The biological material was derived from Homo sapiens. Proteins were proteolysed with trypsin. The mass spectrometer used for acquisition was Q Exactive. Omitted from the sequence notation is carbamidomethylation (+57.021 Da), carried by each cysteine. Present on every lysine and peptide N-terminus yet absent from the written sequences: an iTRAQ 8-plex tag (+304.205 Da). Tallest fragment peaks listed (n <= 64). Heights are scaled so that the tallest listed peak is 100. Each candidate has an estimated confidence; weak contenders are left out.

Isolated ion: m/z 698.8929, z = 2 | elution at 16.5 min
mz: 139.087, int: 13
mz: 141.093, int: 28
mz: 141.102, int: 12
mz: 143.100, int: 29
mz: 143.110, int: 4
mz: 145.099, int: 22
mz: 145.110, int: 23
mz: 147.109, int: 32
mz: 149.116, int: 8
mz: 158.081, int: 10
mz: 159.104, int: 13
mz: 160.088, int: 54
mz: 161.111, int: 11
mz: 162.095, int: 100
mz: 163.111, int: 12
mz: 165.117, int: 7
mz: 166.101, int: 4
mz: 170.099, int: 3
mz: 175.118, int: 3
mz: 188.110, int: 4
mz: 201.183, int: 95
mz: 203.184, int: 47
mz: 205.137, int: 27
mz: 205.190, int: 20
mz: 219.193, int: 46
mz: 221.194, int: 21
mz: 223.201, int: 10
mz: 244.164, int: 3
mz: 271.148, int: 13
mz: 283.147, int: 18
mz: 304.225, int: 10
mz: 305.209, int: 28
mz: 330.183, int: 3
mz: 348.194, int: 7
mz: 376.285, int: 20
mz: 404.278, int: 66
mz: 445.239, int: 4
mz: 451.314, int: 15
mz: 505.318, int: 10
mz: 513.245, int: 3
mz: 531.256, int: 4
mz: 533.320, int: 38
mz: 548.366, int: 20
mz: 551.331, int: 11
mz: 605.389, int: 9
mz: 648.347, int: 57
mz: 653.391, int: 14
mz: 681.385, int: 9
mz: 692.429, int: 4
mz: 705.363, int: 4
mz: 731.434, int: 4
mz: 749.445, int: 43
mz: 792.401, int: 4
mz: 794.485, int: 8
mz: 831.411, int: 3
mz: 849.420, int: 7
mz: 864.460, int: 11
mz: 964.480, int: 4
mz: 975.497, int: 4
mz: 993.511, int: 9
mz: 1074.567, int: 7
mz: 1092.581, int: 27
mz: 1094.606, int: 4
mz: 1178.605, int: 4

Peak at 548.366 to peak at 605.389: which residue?
The spacing comes out at 57.023. That corresponds to glycine (G), residue mass 57.021.

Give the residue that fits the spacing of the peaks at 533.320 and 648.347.
The spacing comes out at 115.027. That corresponds to asparagine (N) with deamidation, residue mass 115.027.

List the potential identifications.
VEN[+0.9840]GSGPK (almost certain)

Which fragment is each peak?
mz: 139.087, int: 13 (n/a)
mz: 141.093, int: 28 (n/a)
mz: 141.102, int: 12 (n/a)
mz: 143.100, int: 29 (n/a)
mz: 143.110, int: 4 (n/a)
mz: 145.099, int: 22 (n/a)
mz: 145.110, int: 23 (n/a)
mz: 147.109, int: 32 (n/a)
mz: 149.116, int: 8 (n/a)
mz: 158.081, int: 10 (n/a)
mz: 159.104, int: 13 (n/a)
mz: 160.088, int: 54 (n/a)
mz: 161.111, int: 11 (n/a)
mz: 162.095, int: 100 (n/a)
mz: 163.111, int: 12 (n/a)
mz: 165.117, int: 7 (n/a)
mz: 166.101, int: 4 (n/a)
mz: 170.099, int: 3 (n/a)
mz: 175.118, int: 3 (n/a)
mz: 188.110, int: 4 (n/a)
mz: 201.183, int: 95 (n/a)
mz: 203.184, int: 47 (n/a)
mz: 205.137, int: 27 (n/a)
mz: 205.190, int: 20 (n/a)
mz: 219.193, int: 46 (n/a)
mz: 221.194, int: 21 (n/a)
mz: 223.201, int: 10 (n/a)
mz: 244.164, int: 3 (n/a)
mz: 271.148, int: 13 (n/a)
mz: 283.147, int: 18 (n/a)
mz: 304.225, int: 10 (n/a)
mz: 305.209, int: 28 (whole tag)
mz: 330.183, int: 3 (n/a)
mz: 348.194, int: 7 (n/a)
mz: 376.285, int: 20 (a1)
mz: 404.278, int: 66 (b1)
mz: 445.239, int: 4 (n/a)
mz: 451.314, int: 15 (y1)
mz: 505.318, int: 10 (n/a)
mz: 513.245, int: 3 (n/a)
mz: 531.256, int: 4 (n/a)
mz: 533.320, int: 38 (b2)
mz: 548.366, int: 20 (y2)
mz: 551.331, int: 11 (n/a)
mz: 605.389, int: 9 (y3)
mz: 648.347, int: 57 (b3)
mz: 653.391, int: 14 (n/a)
mz: 681.385, int: 9 (n/a)
mz: 692.429, int: 4 (y4)
mz: 705.363, int: 4 (b4)
mz: 731.434, int: 4 (y5-18)
mz: 749.445, int: 43 (y5)
mz: 792.401, int: 4 (b5)
mz: 794.485, int: 8 (n/a)
mz: 831.411, int: 3 (b6-18)
mz: 849.420, int: 7 (b6)
mz: 864.460, int: 11 (y6)
mz: 964.480, int: 4 (n/a)
mz: 975.497, int: 4 (y7-18)
mz: 993.511, int: 9 (y7)
mz: 1074.567, int: 7 (n/a)
mz: 1092.581, int: 27 (n/a)
mz: 1094.606, int: 4 (n/a)
mz: 1178.605, int: 4 (n/a)

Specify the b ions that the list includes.
b1, b2, b3, b4, b5 and b6.

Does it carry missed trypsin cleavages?
It has none.

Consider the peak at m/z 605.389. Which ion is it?
The peak at m/z 605.389 comes from y3, that is, the last 3 residues (GPK), charge 1+.

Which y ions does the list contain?
y1, y2, y3, y4, y5, y6 and y7.